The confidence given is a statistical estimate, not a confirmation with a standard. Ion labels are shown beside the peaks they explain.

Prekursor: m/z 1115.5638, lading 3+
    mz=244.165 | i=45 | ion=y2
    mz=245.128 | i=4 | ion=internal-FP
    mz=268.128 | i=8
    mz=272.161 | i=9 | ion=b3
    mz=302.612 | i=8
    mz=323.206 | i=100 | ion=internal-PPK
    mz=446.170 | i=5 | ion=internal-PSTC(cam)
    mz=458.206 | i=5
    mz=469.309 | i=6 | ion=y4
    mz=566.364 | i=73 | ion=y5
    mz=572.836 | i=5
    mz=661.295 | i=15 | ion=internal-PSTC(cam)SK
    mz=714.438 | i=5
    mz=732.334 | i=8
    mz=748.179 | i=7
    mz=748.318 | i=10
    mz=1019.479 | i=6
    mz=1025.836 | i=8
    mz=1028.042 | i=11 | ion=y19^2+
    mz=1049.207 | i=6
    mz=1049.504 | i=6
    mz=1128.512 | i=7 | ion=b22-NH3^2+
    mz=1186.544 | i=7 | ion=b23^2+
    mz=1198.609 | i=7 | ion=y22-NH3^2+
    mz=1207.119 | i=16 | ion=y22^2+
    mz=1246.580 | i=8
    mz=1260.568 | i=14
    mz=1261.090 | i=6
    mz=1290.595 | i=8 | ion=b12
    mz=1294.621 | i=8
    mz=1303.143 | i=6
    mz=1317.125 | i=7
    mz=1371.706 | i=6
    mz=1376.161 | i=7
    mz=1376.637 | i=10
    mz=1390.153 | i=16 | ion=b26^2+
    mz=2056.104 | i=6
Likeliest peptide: TVAPSTC(cam)SKPTC(cam)PPPELLGGPSVFIFPPKPK plus a calcium ion in place of two protons (+37.947 Da), site not determined (uncertain)

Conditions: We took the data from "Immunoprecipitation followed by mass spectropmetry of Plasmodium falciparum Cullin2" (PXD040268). Sample origin: Plasmodium falciparum 3D7. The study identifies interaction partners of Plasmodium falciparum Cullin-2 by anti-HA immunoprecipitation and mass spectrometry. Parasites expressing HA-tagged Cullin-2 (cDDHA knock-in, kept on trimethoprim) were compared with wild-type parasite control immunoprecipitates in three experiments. The sample: material: asexual blood-stage parasites (saponin-isolated); extract: anti-HA immunoprecipitate. The proteins were cleaved with trypsin. Instrument: Q Exactive HF, HCD.